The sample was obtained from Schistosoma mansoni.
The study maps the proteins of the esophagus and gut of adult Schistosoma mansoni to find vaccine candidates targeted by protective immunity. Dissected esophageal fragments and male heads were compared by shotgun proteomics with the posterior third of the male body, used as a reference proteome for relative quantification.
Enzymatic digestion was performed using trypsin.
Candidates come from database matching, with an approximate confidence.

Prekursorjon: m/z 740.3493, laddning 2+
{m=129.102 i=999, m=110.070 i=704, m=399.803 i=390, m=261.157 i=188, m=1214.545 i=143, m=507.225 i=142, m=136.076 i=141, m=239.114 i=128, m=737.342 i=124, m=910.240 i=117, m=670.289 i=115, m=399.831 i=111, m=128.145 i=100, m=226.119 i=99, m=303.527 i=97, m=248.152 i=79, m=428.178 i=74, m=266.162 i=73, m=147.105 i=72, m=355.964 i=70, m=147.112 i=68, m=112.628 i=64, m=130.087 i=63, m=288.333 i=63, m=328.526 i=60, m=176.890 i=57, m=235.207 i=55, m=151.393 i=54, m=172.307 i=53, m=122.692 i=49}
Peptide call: HKNTETVYMDNK (strong)
Chemical formula: C62H98N18O22S
Calculated mass: 1478.6824 Da
Intensity explained: 60%
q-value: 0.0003
From protein: PDZ domain-containing protein (A0A3Q0KKX8)
Organism: Schistosoma mansoni
Order not shown by the fragments: H1-K2, N3-V7, M9-D10
Explained peaks: {"H immonium": 110.070, "y1-18": 129.102, "y1-17": 130.087, "Y immonium": 136.076, "y1": 147.112, "b2-18": 248.152, "y2": 261.157, "b2": 266.162, "y4": 507.225, "y5": 670.289, "y10": 1214.545}